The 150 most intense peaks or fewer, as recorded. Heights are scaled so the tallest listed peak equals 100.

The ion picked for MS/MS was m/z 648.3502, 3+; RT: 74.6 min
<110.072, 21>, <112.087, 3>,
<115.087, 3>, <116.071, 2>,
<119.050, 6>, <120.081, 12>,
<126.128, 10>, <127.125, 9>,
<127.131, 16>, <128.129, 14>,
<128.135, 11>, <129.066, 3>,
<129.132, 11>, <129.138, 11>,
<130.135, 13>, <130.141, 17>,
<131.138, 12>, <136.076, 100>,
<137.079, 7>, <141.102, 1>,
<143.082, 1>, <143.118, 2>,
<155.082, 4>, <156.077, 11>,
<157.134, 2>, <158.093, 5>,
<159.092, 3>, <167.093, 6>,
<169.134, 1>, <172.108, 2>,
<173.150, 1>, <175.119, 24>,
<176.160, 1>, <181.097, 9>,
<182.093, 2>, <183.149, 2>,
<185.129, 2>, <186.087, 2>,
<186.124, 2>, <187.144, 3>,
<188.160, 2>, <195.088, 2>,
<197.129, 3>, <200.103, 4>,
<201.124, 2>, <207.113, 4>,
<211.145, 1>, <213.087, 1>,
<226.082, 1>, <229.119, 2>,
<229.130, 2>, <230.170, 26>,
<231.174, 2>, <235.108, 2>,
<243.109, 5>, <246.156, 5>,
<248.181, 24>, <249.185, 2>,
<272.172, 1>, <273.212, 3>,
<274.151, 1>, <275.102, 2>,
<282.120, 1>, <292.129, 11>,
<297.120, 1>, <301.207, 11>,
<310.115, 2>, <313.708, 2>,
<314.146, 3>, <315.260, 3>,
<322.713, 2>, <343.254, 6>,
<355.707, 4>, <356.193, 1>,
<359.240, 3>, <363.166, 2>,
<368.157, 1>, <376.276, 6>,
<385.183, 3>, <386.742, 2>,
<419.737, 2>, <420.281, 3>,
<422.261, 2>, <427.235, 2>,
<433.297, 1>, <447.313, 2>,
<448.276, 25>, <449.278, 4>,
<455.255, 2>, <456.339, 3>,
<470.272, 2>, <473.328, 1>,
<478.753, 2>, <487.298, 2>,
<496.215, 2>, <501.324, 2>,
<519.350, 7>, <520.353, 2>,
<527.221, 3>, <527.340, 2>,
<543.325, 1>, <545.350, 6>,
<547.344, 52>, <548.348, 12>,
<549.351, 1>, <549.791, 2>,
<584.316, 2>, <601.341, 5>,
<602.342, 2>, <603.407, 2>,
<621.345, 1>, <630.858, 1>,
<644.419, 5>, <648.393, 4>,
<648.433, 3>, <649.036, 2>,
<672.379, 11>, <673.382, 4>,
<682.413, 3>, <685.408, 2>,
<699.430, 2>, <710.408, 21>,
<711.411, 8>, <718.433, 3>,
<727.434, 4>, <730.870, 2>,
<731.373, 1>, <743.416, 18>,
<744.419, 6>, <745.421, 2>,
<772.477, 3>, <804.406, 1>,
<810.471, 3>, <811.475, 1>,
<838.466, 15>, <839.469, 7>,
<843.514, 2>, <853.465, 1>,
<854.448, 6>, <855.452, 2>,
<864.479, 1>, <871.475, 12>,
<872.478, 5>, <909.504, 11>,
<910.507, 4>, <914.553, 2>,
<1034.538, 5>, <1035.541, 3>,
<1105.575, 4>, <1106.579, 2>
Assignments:
112.087  imm(R-NH3)
115.087  internal AA-CO
120.081  imm(F)
126.128  reporter
127.125  reporter
127.131  reporter
128.129  reporter
128.135  reporter
129.132  reporter
129.138  reporter
130.135  reporter
130.141  reporter
131.138  reporter
136.076  imm(Y)
137.079  imm(Y) 13C
143.082  internal AA
157.134  internal LA-CO
158.093  y1-NH3
172.108  internal QA-CO
175.119  y1
185.129  internal LA
186.087  internal AN
200.103  internal QA
207.113  internal AY-CO
229.130  y2-NH3
230.170  cleaved tag
231.174  cleaved tag 13C
235.108  internal AY
243.109  internal NQ
246.156  y2
273.212  a1
292.129  internal YQ
301.207  b1
314.146  internal ANQ
356.193  internal NQL
359.240  y3
363.166  internal YQA
385.183  internal QAAN
420.281  a2
448.276  b2
449.278  b2 13C
470.272  y4-NH3
487.298  y4
519.350  a3
520.353  a3 13C
547.344  b3
548.348  b3 13C
549.351  b3 13C2
584.316  y5-NH3
601.341  y5
602.342  y5 13C
672.379  y6
673.382  y6 13C
682.413  a4
710.408  b4
711.411  b4 13C
743.416  y7
744.419  y7 13C
745.421  y7 13C2
810.471  a5
811.475  a5 13C
838.466  b5
839.469  b5 13C
854.448  y8-NH3
855.452  y8-NH3 13C
871.475  y8
872.478  y8 13C
909.504  b6
910.507  b6 13C
1034.538  y9
1035.541  y9 13C
1105.575  y10
1106.579  y10 13C
First choice: (tmt)-AFVYQAYQAANQLAR
How sure: 99%
Elemental formula: C86[13C]4H136N23[15N]O24 | Calculated monoisotopic mass: 1942.0264 Da | Mass error: +1.2 ppm | Intensity explained: 74% | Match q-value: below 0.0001

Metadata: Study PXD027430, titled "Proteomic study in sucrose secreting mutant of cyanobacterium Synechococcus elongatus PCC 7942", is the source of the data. Derived from Synechococcus elongatus PCC 7942 = FACHB-805. Experimental condition: strain: PCC 7942. The peptides come from proteins digested with trypsin. Data were collected on Q Exactive HF.